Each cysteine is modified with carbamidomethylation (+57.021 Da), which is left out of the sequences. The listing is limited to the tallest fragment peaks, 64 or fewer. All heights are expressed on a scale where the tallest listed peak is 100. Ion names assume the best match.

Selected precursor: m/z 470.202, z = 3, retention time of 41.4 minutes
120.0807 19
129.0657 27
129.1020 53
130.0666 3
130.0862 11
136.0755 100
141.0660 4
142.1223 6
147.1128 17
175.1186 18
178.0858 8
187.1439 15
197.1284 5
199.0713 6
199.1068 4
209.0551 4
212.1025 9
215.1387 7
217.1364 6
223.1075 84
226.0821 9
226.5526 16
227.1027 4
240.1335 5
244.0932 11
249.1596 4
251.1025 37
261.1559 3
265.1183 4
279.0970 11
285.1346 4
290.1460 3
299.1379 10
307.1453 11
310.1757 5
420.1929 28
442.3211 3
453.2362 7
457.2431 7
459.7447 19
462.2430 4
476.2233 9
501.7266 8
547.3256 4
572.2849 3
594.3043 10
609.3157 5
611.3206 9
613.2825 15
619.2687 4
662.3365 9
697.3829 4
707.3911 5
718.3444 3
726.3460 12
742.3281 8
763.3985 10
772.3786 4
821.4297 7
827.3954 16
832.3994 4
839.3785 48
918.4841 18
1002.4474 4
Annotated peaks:
129.0657: b2
136.0755: immonium Y
175.1186: y1
226.0821: b3-H2O
244.0932: b3
290.1460: y2
307.1453: y4^2+
420.1929: y6^2+
476.2233: y3
501.7266: y7^2+
613.2825: y4
742.3281: y5
839.3785: y6
1002.4474: y7
Candidate sequences:
#1 GADYYPEHWDR 99%
Formula: C64H81N17O20
Explained intensity: 36%
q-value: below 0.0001
From protein: Beta-galactosidase (Ferpe_0848, H9UBS1)
Taxon: Fervidobacterium pennivorans
Neutral mass: 1407.584 Da
Order not shown by the fragments: G1-A2

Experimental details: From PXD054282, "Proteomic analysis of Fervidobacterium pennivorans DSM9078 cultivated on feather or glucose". The biological source of the sample is Fervidobacterium pennivorans DSM 9078. Recorded for this sample: strain: DSM 9078; genome: CP003260. The proteins underwent trypsin digestion. MS/MS acquired on Orbitrap Exploris 480.